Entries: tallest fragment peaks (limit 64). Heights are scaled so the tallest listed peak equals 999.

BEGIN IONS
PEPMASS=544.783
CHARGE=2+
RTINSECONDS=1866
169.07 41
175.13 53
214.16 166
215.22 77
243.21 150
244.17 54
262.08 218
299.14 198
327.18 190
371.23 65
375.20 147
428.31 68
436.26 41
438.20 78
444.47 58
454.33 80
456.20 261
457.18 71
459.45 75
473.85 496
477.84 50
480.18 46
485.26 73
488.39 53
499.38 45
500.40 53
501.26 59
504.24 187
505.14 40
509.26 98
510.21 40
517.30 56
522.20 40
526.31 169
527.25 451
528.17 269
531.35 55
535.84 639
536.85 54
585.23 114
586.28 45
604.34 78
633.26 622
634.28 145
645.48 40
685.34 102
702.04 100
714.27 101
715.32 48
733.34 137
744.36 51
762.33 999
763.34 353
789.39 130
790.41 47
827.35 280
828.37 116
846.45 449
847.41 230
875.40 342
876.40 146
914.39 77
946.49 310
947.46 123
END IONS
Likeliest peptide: AAALEEELSR
How sure: very high
Modifications: none
Theoretical neutral mass: 1087.5510 Da
Matched intensity: 65%
Bond coverage: 9 of 9
Precursor neutral mass: 1087.551 Da
Ion assignments:
ion	m/z
y1	175.13
b3	214.16
y2	262.08
a4	299.14
b4	327.18
y3	375.20
a5	428.31
b5	456.20
b5 M+1	457.18
y8++	473.85
y4	504.24
y4 M+1	505.14
y9++	509.26
precursor-H2O++	535.84
b6	585.23
b6 M+1	586.28
y5	633.26
y5 M+1	634.28
b7	714.27
b7 M+1	715.32
y6-H2O	744.36
y6	762.33
y6 M+1	763.34
b8	827.35
b8 M+1	828.37
y7	875.40
y7 M+1	876.40
b9	914.39
y8	946.49
y8 M+1	947.46

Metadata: Species: Chlamydomonas reinhardtii. Co-fractionation mass spectrometry (CF-MS) of Chlamydomonas reinhardtii native protein extracts, used to find conserved plant protein complexes. Whole-organism extract of strain UTEX 90 was separated by size exclusion and by ion exchange chromatography. An attempted nuclear extract of the cell-wall-less strain UTEX 2337 was separated by size exclusion. Each fraction was analysed by LC-MS/MS. Recorded for this sample: run type: fraction series; material: whole cells; fraction: 50. Protein digestion was performed with trypsin. Fragmentation type: CID. Fragment masses are of low resolution, good to about 0.5 m/z.